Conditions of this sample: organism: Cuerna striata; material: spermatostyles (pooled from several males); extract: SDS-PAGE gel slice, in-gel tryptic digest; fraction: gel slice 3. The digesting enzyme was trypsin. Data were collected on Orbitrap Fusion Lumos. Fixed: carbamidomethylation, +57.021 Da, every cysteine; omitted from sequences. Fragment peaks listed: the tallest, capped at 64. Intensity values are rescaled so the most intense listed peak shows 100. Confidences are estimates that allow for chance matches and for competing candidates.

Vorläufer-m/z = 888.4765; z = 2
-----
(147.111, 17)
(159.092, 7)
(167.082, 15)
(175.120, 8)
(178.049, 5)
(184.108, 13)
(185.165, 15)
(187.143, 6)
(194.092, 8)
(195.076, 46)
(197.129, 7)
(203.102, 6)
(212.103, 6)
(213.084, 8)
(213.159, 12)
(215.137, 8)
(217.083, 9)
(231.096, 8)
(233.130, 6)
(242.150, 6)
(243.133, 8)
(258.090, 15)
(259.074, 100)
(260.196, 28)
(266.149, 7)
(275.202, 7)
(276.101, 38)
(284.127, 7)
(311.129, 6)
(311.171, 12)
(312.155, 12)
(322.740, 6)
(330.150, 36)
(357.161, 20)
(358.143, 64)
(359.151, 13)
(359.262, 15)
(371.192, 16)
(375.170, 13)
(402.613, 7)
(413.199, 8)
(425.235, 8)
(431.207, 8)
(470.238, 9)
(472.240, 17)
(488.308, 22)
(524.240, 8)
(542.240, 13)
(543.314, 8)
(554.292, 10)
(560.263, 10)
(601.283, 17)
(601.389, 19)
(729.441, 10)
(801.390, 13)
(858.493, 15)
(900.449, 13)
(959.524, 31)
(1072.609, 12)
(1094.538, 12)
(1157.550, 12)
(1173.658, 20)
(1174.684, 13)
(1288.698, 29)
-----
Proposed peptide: QM[+15.9949]VIDTLSE[+14.0157]QIEVLK
How sure: 0.70
Close rivals: none of these (0.30)
Observed mass: 1774.938 Da
What each peak is:
- 147.111: y1
- 185.165: int. VI-CO
- 187.143: int. TL-CO
- 197.129: int. TL-H2O
- 203.102: int. SE[+14.0157]-CO
- 212.103: b2-CH4SO
- 213.084: int. SE[+14.0157]-H2O
- 213.159: int. VI
- 215.137: int. TL
- 217.083: int. DT
- 231.096: int. SE[+14.0157]
- 242.150: int. QI
- 243.133: int. IE
- 258.090: b2-H2O
- 259.074: b2-NH3
- 260.196: y2
- 276.101: b2
- 311.171: b3-CH4SO
- 357.161: b3-H2O
- 358.143: b3-NH3
- 359.151: int. SE[+14.0157]Q
- 359.262: y3
- 371.192: int. QIE
- 375.170: b3
- 470.238: b4-H2O
- 472.240: int. LSE[+14.0157]Q
- 488.308: y4
- 601.389: y5
- 729.441: y6
- 959.524: y8
- 1072.609: y9
- 1157.550: b10-H2O
- 1173.658: y10
- 1288.698: y11